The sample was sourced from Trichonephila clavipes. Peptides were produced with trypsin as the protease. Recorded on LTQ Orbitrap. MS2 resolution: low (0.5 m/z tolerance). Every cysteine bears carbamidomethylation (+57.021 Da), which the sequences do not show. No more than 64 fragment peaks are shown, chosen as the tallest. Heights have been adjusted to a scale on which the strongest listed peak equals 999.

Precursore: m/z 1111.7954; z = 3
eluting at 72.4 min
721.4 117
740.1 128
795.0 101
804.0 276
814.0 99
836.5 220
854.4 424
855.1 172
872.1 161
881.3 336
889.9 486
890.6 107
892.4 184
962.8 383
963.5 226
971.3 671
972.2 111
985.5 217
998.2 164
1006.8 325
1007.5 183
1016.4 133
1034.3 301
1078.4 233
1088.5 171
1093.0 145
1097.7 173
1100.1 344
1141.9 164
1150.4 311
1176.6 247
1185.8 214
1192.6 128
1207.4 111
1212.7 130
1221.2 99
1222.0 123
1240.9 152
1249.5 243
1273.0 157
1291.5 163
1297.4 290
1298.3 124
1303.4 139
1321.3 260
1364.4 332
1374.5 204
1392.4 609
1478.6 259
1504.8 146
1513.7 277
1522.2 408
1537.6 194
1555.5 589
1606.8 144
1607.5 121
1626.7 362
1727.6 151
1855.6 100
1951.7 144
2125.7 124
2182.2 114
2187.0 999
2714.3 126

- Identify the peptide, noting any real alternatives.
  1. M[Oxidation]DGGDQNSAAASSLAYATQNGDNNQDSDDLGSK (99%)

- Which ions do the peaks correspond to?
  721.4 (y7); 740.1 (y14^2); 814.0 (b17^2); 836.5 (y8); 854.4 (y16^2); 889.9 (y17^2); 892.4 (b9); 971.3 (y18^2); 985.5 (b20^2); 1006.8 (y19^2); 1016.4 (b11-18); 1034.3 (b11); 1078.4 (y10); 1141.9 (y22-17^2 or y22-18^2); 1150.4 (y22^2); 1176.6 (b24-18^2); 1185.8 (y23^2 or b24^2); 1192.6 (y11); 1222.0 (y24^2); 1249.5 (b25^2); 1291.5 (y26-18^2); 1303.4 (b14-18); 1321.3 (b14); 1364.4 (y13); 1374.5 (b15-18); 1392.4 (b15); 1478.6 (y14); 1522.2 (b30^2); 1537.6 (b16-18); 1555.5 (b16); 1606.8 (y15); 1626.7 (b17); 1727.6 (b18); 1855.6 (b19); 1951.7 (b20-18); 2125.7 (y20); 2714.3 (y27)